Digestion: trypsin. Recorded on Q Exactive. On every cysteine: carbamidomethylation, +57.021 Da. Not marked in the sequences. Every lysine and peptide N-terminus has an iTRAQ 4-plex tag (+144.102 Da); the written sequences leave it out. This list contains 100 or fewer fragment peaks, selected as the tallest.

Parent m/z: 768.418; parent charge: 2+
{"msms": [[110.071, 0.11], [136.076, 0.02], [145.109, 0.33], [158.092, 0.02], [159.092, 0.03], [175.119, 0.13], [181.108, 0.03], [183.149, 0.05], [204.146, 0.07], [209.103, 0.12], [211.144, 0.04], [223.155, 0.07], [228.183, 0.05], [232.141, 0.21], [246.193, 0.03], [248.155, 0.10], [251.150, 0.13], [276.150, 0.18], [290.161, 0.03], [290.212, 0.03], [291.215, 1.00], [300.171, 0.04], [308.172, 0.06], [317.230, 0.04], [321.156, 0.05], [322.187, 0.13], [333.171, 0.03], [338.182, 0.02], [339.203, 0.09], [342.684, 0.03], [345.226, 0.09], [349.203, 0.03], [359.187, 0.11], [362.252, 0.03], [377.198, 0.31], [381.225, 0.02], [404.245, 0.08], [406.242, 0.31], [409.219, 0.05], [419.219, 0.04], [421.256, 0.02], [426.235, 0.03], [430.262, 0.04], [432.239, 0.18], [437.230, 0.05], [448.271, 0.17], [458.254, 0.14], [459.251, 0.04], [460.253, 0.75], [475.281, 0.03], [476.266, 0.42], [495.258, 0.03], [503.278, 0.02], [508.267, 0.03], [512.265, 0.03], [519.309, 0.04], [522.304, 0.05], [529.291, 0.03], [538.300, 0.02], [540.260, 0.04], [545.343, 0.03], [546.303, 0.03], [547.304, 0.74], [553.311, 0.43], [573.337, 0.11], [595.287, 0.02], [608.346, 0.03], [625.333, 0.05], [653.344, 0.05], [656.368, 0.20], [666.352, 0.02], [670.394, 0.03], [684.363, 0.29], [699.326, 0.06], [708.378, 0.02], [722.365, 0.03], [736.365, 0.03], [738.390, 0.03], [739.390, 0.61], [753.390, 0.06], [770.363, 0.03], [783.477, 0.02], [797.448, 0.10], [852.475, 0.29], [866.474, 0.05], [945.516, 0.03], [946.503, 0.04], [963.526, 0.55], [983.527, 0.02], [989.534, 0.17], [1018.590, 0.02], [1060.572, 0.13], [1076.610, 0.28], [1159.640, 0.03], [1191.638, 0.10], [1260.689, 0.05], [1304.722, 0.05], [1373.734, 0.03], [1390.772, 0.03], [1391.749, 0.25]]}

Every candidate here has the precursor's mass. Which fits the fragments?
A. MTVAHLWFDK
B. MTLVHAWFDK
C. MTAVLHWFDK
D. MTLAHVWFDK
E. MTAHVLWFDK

Option A. How many b and y ions match? 17 for A, 10 for B, 12 for C, 10 for D and 14 for E.

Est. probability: 99%
Annotated peaks: {"Imm-H": 110.071, "cleaved tag": 145.109, "Imm-W": 159.092, "internal AH-CO": 181.108, "internal AH": 209.103, "internal HL-CO": 223.155, "a1": 248.155, "internal HL": 251.150, "b1": 276.150, "y1": 291.215, "internal LW": 300.171, "internal VAH": 308.172, "internal AHL": 322.187, "b5²⁺": 342.684, "a2": 349.203, "b2-H2O": 359.187, "b2": 377.198, "y2": 406.242, "internal TVAH": 409.219, "internal VAHL": 421.256, "internal HLW": 437.230, "a3": 448.271, "b3-H2O": 458.254, "b3": 476.266, "internal AHLW": 508.267, "a4": 519.309, "b4-H2O": 529.291, "b4": 547.304, "y3": 553.311, "a5": 656.368, "b5-H2O": 666.352, "b5": 684.363, "y4-NH3": 722.365, "y4": 739.390, "b6": 797.448, "y5": 852.475, "b7": 983.527, "y6": 989.534, "y7": 1060.572, "y8": 1159.640, "y9": 1260.689}